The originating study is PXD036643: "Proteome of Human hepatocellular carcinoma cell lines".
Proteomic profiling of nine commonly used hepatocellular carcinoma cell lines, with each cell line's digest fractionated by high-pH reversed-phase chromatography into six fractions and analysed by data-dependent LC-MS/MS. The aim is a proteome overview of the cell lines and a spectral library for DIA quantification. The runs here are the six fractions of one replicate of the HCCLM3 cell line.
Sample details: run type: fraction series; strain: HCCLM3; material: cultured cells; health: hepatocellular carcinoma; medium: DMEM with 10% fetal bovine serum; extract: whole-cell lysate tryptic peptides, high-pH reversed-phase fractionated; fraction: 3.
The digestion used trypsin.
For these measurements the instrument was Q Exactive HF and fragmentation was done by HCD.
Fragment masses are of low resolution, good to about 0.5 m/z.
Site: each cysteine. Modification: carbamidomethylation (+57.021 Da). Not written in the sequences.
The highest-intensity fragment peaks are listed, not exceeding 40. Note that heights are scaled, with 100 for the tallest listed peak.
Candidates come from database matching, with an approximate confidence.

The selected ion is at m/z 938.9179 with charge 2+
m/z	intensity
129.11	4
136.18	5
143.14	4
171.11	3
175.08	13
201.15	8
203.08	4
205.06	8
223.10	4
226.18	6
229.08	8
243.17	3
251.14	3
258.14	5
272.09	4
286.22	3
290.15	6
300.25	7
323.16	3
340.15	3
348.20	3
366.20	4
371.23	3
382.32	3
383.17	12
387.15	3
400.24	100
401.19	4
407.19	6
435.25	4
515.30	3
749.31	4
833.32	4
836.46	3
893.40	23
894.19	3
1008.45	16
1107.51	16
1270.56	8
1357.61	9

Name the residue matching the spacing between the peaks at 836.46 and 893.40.
A difference of 56.94 is observed; it matches glycine (G), residue mass 57.02.

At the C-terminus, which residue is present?
The residue is arginine (R).

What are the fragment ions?
y1 175.08
y3 400.24
y4 515.30
y6 749.31
y7 836.46
y8 893.40
y9 1008.45
y10 1107.51
y11 1270.56
y12 1357.61
b2 205.06
y2-NH3 286.22
y3-H2O 382.32
y3-NH3 383.17
b3-H2O 300.25
b4-H2O 387.15
a3 290.15
immonium Y 136.18
y3 isotope 401.19

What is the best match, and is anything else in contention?
FGISDSYVDGSSFDPQR (0.99)

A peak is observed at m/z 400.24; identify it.
m/z 400.24 is y3: the last 3 residues (PQR), charge 1+.

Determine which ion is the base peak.
m/z 400.24 is due to y3, that is, the last 3 residues (PQR), charge 1+.

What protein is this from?
Serine/arginine repetitive matrix protein 2 (SRRM2, Q9UQ35), residues 139 to 155.